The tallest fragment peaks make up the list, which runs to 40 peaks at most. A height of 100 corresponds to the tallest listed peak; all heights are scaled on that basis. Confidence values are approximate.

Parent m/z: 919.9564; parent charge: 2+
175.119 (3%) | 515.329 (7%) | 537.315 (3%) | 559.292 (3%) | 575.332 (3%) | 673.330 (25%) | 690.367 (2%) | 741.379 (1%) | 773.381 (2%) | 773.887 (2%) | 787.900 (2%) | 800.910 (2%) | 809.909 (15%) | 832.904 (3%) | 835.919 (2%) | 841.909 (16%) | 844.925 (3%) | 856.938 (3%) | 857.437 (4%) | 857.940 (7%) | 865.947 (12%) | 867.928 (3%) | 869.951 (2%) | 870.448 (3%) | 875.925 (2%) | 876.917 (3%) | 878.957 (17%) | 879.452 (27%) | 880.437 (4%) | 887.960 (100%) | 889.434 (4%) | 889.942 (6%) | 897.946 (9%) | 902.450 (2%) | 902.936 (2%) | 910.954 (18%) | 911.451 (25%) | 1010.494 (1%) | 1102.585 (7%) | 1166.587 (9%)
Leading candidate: unknown
Measured neutral mass: 1837.898 Da

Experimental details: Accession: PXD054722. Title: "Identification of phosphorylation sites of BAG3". Source species: Homo sapiens. Sample conditions: strain: HEK293; material: cells; genotype: BAG3-FLAG + empty Myc vector; extract: anti-FLAG immunoprecipitate, BAG3 gel band, trypsin digest. The peptides result from digestion with trypsin. Mass spectrometer Q Exactive, fragmentation HCD.